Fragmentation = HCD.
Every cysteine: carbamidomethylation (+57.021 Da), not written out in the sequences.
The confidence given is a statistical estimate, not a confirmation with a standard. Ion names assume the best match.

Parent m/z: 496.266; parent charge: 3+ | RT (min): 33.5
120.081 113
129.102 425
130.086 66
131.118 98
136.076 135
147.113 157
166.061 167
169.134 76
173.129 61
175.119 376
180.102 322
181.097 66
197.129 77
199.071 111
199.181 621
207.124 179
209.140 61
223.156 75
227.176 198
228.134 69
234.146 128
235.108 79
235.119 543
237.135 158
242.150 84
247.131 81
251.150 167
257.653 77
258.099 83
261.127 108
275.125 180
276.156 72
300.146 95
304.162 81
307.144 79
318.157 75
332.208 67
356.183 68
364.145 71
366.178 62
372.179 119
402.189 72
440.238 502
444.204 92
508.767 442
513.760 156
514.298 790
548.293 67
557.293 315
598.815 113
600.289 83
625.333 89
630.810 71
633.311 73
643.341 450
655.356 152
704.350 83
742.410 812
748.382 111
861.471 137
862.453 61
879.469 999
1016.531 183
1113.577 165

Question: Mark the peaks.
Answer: [(175.12, "y(1) +R"), (304.16, "y(2) +E"), (514.30, "y(4) +PL"), (257.65, "y(4)²⁺"), (643.34, "y(5) +E"), (742.41, "y(6) +V"), (879.47, "y(7) +H"), (440.24, "y(7)²⁺"), (1016.53, "y(8) +H"), (508.77, "y(8)²⁺"), (1113.58, "y(9) +P"), (557.29, "y(9)²⁺"), (630.81, "y(10)²⁺ +M[+15.9949]"), (227.18, "b(2) +IL"), (625.33, "y(5)-H2O"), (548.29, "y(9)-H2O²⁺"), (598.82, "y(10)-CH4SO²⁺"), (199.18, "a(2)"), (207.12, "internal-PH-CO"), (209.14, "internal-HV-CO"), (235.12, "internal-PH"), (237.14, "internal-HV"), (247.13, "internal-HH-CO"), (261.13, "internal-LM[+15.9949]"), (275.13, "internal-HH"), (366.18, "internal-HVE"), (372.18, "internal-PHH"), (600.29, "internal-PHHVE")]

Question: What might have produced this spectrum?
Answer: ILM[+15.9949]PHHVEPLER - 0.99

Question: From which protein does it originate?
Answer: Serpin H1 (SERPINH1, P50454), residues 269 to 280.

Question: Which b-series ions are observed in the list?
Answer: b2.

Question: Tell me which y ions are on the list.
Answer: y1, y2, y4, y5, y6, y7, y8, y9 and y10.

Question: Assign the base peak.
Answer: The ion y(7) gives the peak at m/z 879.469; it corresponds to the last 7 residues (HVEPLER), charge 1+.